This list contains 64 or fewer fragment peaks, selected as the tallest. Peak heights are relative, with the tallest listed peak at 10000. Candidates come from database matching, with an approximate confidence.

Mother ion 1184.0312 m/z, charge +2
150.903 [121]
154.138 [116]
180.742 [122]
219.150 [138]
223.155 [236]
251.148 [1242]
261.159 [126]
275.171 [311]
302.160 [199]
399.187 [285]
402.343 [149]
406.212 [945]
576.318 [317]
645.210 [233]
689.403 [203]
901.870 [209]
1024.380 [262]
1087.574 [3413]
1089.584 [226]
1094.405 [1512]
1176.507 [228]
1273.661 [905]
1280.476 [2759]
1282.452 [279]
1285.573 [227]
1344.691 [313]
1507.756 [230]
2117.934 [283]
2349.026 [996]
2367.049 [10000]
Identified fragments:
223.16: a2
251.15: b2
275.17: y3
399.19: int. PTAE
406.21: y4
576.32: y6
645.21: b5
689.40: y7
1087.57: y11
1094.41: b9
1273.66: y12
1280.48: b10
1344.69: y13
1507.76: y14
2367.05: precursor
ID: HLC[+119.0041]GDTNYAWPTAEIAVMGAK
Estimated confidence: uncertain
Could also be: -

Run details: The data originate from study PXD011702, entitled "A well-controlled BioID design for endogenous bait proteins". The sample was taken from Homo sapiens. Recorded for this sample: strain: HCT116; material: cells; treatment: doxorubicin and biotin; dose: doxorubicin 1 µM; biotin 50 µM; time: 24 h; medium: McCoy's 5A with dialyzed FBS; extract: streptavidin enrichment of biotinylated proteins. Digestion: trypsin. Note that the instrument was Q Exactive. Where isotope peaks gave a fragment's charge, it was converted to its singly charged m/z.